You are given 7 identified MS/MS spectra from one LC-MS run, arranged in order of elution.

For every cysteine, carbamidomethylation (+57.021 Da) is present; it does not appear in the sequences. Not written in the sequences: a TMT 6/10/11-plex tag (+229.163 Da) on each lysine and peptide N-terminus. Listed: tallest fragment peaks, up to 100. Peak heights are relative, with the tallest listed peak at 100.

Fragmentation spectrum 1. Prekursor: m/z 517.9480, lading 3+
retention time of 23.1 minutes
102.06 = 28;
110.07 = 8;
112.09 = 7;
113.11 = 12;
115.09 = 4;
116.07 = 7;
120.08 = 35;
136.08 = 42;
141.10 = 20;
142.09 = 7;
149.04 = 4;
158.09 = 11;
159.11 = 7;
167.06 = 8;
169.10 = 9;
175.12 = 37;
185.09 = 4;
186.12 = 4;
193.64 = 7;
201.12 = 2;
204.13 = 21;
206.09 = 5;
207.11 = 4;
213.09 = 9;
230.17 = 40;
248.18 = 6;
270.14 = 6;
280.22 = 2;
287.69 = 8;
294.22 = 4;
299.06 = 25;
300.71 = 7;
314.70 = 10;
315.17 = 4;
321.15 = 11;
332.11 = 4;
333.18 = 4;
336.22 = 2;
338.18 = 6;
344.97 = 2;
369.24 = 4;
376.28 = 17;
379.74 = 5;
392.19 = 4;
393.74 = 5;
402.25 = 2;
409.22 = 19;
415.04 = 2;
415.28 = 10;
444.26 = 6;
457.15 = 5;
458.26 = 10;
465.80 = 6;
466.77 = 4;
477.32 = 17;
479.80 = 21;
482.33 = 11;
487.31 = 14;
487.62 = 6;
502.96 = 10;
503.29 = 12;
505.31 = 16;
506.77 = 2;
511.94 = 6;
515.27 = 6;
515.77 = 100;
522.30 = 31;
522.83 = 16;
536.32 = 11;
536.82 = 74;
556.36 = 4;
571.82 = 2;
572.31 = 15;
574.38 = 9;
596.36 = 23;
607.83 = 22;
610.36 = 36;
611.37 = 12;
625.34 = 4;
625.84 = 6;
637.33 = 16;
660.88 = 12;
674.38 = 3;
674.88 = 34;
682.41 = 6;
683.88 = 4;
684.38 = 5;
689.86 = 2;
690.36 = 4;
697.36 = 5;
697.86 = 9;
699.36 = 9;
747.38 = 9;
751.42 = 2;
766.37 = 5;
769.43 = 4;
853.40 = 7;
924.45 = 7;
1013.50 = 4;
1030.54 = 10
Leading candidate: RIEASEDIAYR
Match confidence: very strong
Share of listed intensity explained: 42% | Bonds covered: 9 of 10 | Protein: Prohibitin (I1E3K0)
Fragment assignments:
102.06 → immonium E
112.09 → immonium R-NH3
136.08 → immonium Y
158.09 → y1-NH3+
175.12 → y1+
193.64 → b1++
230.17 → tag ion
314.70 → b3++
321.15 → y2-NH3+
332.11 → internal SED
338.18 → y2+
392.19 → y3-NH3+
393.74 → b5++
409.22 → y3+
458.26 → b6++
482.33 → b2-NH3+
506.77 → b7-H2O++
511.94 → precursor-H2O+++
515.77 → b7++
522.30 → y4+
572.31 → b8++
607.83 → b9++
611.37 → b3-NH3+
637.33 → y5+
682.41 → b4-NH3+
766.37 → y6+
769.43 → b5-NH3+
853.40 → y7+
924.45 → y8+
1013.50 → b7-NH3+
1030.54 → b7+

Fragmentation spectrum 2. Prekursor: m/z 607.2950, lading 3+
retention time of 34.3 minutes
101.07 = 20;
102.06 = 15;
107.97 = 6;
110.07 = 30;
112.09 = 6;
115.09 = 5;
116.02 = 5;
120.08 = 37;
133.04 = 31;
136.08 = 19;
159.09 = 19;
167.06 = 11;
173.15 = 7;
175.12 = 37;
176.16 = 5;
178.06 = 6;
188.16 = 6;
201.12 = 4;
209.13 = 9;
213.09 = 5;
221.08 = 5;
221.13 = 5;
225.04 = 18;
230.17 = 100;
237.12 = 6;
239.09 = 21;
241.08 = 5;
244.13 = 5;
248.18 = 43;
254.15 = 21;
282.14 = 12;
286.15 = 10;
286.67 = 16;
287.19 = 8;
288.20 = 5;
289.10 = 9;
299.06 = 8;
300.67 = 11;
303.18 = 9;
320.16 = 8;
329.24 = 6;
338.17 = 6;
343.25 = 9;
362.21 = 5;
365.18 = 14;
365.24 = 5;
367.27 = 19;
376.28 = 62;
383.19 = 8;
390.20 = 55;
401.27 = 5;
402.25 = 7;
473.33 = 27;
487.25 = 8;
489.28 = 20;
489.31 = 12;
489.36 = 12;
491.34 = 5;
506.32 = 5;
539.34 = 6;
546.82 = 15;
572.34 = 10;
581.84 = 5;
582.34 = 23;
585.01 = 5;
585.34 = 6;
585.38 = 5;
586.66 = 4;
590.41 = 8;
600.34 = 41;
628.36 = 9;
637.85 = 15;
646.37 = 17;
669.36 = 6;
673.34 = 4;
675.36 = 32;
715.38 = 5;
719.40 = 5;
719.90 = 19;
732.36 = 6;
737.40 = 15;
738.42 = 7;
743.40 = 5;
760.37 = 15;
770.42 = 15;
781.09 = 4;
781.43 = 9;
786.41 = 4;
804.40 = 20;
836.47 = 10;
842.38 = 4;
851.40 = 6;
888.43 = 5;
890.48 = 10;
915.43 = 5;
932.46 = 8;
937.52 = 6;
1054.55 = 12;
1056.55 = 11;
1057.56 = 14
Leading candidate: CPLCQQEWSVQR
Match confidence: very strong
Share of listed intensity explained: 36% | Bonds covered: 11 of 11 | Protein: RING-box protein 2 (RBX2, J9PCS3)
Fragment assignments:
101.07 → immonium Q
102.06 → immonium E
112.09 → immonium R-NH3
133.04 → immonium C(cam)
159.09 → immonium W
175.12 → y1+
230.17 → tag ion
286.15 → y2-NH3+
303.18 → y2+
362.21 → a1+
390.20 → b1+
402.25 → y3+
487.25 → b2+
489.28 → y4+
572.34 → a3+
600.34 → b3+
675.36 → y5+
760.37 → b4+
804.40 → y6+
888.43 → b5+
915.43 → y7-NH3+
932.46 → y7+

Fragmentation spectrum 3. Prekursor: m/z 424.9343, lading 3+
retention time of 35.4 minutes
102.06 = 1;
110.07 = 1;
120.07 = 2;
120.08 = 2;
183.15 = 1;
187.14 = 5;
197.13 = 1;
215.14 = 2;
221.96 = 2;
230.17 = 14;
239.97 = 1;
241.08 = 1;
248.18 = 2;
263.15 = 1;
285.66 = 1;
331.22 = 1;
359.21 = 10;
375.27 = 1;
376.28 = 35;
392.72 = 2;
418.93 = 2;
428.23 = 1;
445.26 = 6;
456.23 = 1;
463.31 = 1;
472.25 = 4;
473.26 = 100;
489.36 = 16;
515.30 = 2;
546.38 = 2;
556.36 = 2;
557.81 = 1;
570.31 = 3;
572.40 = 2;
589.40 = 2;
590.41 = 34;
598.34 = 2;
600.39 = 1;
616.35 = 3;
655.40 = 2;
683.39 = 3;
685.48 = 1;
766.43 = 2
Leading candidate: ENPLTIK
Match confidence: very strong
Share of listed intensity explained: 86% | Bonds covered: 6 of 6 | Protein: TEP1-F (D7NQT0)
Fragment assignments:
102.06 → immonium E
187.14 → internal LT-CO
197.13 → internal LT-H2O
215.14 → internal LT
230.17 → tag ion
331.22 → a1+
359.21 → b1+
376.28 → y1+
418.93 → precursor-H2O+++
445.26 → a2+
456.23 → b2-NH3+
473.26 → b2+
489.36 → y2+
570.31 → b3+
572.40 → y3-H2O+
590.41 → y3+
655.40 → a4+
683.39 → b4+
685.48 → y4-H2O+
766.43 → b5-H2O+

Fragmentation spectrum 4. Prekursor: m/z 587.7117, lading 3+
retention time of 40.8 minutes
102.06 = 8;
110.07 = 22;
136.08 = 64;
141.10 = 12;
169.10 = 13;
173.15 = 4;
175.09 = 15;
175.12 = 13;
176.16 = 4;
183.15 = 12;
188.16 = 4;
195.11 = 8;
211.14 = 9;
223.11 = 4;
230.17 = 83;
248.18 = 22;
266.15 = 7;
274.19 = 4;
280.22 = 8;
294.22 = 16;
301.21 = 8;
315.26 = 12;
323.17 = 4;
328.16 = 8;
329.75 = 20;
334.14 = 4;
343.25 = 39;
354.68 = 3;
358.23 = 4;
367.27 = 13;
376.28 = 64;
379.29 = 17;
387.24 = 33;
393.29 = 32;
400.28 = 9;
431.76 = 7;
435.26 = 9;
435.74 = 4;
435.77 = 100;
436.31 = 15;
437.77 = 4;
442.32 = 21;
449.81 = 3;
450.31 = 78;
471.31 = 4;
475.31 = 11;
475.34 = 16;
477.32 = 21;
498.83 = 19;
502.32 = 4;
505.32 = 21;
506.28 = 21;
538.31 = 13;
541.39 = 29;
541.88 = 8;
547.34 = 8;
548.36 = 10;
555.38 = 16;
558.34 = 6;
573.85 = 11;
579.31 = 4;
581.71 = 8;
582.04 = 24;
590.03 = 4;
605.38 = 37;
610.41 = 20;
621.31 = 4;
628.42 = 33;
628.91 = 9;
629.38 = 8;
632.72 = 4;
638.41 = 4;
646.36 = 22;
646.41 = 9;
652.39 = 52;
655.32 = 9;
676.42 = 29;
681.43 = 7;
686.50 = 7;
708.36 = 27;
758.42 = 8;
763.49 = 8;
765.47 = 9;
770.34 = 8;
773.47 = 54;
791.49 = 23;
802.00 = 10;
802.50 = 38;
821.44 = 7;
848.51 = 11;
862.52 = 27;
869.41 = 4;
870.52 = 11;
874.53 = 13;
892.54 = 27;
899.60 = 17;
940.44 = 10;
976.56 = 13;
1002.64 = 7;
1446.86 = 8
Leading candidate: AVFVIGPDKK
Match confidence: strong
Share of listed intensity explained: 14% | Bonds covered: 7 of 9 | Protein: 1-Cys peroxiredoxin (PRX6, C5H3W2)
Fragment assignments:
230.17 → tag ion
301.21 → b1+
367.27 → y2++
376.28 → y1+
400.28 → b2+
547.34 → b3+
581.71 → precursor-H2O+++
582.04 → precursor-NH3+++
646.41 → b4+
681.43 → y8++
1002.64 → y5+

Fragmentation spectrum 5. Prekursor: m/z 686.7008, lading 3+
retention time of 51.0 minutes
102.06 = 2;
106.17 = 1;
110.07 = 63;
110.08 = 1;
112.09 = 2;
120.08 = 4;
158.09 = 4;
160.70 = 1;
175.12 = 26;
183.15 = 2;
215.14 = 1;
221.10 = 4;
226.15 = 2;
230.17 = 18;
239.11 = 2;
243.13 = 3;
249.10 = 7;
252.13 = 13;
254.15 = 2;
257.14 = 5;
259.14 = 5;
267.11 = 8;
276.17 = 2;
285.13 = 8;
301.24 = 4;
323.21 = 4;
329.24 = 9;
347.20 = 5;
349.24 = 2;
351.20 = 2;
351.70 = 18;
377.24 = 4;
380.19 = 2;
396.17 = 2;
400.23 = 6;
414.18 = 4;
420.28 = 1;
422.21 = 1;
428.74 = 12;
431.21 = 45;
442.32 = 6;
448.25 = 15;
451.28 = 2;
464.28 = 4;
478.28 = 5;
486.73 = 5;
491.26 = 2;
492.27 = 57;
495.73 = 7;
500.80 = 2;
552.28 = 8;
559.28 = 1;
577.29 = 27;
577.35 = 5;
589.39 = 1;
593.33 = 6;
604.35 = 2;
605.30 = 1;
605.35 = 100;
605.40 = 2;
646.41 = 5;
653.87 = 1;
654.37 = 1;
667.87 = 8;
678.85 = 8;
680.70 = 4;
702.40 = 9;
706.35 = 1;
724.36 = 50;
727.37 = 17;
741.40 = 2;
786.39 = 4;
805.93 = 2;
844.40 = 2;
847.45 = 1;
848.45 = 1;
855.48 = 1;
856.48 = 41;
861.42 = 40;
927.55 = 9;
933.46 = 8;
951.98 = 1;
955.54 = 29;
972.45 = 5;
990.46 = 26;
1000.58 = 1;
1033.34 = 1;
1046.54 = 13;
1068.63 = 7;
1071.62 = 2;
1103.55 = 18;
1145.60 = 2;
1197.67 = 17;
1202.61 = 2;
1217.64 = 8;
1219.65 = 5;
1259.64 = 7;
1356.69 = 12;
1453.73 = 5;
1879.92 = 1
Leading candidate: FDLPPGVLEHFETATR
Match confidence: very strong
Share of listed intensity explained: 84% | Bonds covered: 15 of 15 | Protein: Hemocyanin subunit 6 (K4EJG5)
Fragment assignments:
102.06 → immonium E
110.07 → immonium H
112.09 → immonium R-NH3
120.08 → immonium F
158.09 → y1-NH3+
175.12 → y1+
215.14 → internal LE-CO
230.17 → tag ion
239.11 → internal EH-CO
243.13 → internal LE
249.10 → internal EH-H2O
252.13 → internal PPG
254.15 → internal PGV
257.14 → internal HF-CO
259.14 → y2-NH3+
267.11 → internal EH
276.17 → y2+
285.13 → internal HF
347.20 → y3+
349.24 → a1+
351.20 → internal PPGV
377.24 → b1+
380.19 → internal LEH
396.17 → internal EHF-H2O
414.18 → internal EHF
422.21 → y7-H2O++
431.21 → y7++
448.25 → y4+
486.73 → y8-H2O++
492.27 → b2+
495.73 → y8++
552.28 → y9++
559.28 → y5-H2O+
577.29 → y5+
577.35 → a3+
593.33 → internal PPGVLE
605.35 → b3+
667.87 → b10++
678.85 → y12++
680.70 → precursor-H2O+++
702.40 → b4+
706.35 → y6-H2O+
724.36 → y6+
727.37 → y13++
741.40 → b11++
805.93 → b12++
844.40 → y7-NH3+
847.45 → b13-H2O++
856.48 → b6+
861.42 → y7+
927.55 → a7+
955.54 → b7+
972.45 → y8-H2O+
990.46 → y8+
1068.63 → b8+
1103.55 → y9+
1197.67 → b9+
1202.61 → y10+
1259.64 → y11+
1356.69 → y12+
1453.73 → y13+

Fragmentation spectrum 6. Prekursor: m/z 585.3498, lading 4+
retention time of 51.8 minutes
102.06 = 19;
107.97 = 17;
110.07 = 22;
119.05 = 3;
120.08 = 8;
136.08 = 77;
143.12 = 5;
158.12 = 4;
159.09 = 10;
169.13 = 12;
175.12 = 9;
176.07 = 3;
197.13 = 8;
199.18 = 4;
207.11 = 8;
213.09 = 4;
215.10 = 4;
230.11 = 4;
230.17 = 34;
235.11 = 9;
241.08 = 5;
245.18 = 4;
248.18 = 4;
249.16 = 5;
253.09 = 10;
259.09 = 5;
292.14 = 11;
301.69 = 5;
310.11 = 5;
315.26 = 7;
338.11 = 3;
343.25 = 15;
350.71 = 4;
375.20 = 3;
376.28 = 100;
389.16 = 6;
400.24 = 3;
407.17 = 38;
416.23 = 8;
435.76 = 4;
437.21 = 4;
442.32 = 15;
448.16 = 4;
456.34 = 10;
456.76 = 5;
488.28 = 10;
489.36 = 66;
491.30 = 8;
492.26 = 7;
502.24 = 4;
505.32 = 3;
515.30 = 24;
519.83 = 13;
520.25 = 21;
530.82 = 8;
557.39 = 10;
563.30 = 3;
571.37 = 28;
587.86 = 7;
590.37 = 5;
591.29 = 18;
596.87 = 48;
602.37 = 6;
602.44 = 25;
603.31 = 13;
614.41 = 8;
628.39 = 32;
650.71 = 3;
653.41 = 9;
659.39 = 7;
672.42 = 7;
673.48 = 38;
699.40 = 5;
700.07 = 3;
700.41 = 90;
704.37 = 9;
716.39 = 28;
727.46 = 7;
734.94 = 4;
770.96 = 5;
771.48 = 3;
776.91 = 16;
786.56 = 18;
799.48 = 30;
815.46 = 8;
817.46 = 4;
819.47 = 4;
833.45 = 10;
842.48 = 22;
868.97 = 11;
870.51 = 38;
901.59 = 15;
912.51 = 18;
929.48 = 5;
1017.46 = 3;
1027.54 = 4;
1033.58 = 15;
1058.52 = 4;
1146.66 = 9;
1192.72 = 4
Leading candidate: LVEEVAYLPGHDIALLK
Match confidence: very strong
Share of listed intensity explained: 68% | Bonds covered: 15 of 16 | Protein: Serine protease-like protein (A0A384S1G4)
Fragment assignments:
102.06 → immonium E
110.07 → immonium H
136.08 → immonium Y
207.11 → internal AY-CO
230.17 → tag ion
235.11 → internal AY
241.08 → internal EE-H2O
245.18 → y2++
253.09 → internal HD
259.09 → internal EE
292.14 → internal PGH
310.11 → internal GHD
315.26 → a1+
343.25 → b1+
376.28 → y1+
407.17 → internal PGHD
437.21 → internal HDIA
442.32 → b2+
489.36 → y2+
519.83 → y7++
520.25 → internal PGHDI
571.37 → b3+
587.86 → y9-H2O++
591.29 → internal PGHDIA
596.87 → y9++
602.44 → y3+
653.41 → y10++
672.42 → a4+
673.48 → y4+
700.41 → b4+
734.94 → y11++
771.48 → a5+
776.91 → b12++
786.56 → y5+
799.48 → b5+
833.45 → b13++
868.97 → b14++
870.51 → b6+
901.59 → y6+
1033.58 → b7+
1146.66 → b8+
1192.72 → y9+

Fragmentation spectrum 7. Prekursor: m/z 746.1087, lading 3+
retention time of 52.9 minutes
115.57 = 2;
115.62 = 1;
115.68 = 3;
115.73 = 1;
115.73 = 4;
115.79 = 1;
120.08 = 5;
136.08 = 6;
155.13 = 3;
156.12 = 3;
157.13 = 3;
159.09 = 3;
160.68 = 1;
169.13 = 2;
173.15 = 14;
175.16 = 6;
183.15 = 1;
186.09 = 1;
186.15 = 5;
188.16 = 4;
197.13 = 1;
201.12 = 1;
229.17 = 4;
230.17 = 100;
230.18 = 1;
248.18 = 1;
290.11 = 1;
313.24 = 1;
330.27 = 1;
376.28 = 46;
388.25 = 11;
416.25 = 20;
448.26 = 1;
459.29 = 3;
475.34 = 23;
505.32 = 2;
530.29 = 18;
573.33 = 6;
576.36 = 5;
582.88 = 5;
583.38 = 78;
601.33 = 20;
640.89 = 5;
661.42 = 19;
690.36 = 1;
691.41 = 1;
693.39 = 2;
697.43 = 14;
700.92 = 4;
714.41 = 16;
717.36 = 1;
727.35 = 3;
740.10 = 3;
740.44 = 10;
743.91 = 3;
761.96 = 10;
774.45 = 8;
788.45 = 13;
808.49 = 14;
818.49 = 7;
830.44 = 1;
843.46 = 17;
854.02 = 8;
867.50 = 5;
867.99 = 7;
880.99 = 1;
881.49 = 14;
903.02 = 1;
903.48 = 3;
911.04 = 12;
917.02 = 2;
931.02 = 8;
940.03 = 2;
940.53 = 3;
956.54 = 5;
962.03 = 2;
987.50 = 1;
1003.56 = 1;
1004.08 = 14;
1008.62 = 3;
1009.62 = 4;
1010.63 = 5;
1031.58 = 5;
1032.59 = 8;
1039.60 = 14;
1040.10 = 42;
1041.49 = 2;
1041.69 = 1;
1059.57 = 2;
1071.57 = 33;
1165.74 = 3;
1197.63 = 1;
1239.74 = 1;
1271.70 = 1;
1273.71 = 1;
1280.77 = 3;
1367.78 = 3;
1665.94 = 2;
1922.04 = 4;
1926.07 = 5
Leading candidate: WNAIELDKFWVK
Match confidence: very strong
Share of listed intensity explained: 68% | Bonds covered: 11 of 11 | Protein: Hemocyanin subunit 6 (K4EJG5)
Fragment assignments:
120.08 → immonium F
159.09 → immonium W
186.09 → internal NA
230.17 → tag ion
376.28 → y1+
388.25 → a1+
416.25 → b1+
475.34 → y2+
530.29 → b2+
573.33 → a3+
583.38 → y5++
601.33 → b3+
640.89 → y6++
661.42 → y3+
691.41 → internal KFW
697.43 → y7++
714.41 → b4+
740.10 → precursor-H2O+++
740.44 → precursor-NH3+++
761.96 → y8++
788.45 → b9++
808.49 → y4+
818.49 → y9++
843.46 → b5+
854.02 → y10++
881.49 → b10++
911.04 → y11++
931.02 → b11++
956.54 → b6+
1071.57 → b7+
1165.74 → y5+
1280.77 → y6+

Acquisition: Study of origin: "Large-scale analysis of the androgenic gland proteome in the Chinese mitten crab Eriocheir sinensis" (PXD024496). Biological source: Eriocheir sinensis. Experimental condition: material: androgenic gland. Proteolysis was carried out with trypsin. Instrument = Q Exactive HF; fragmentation = HCD.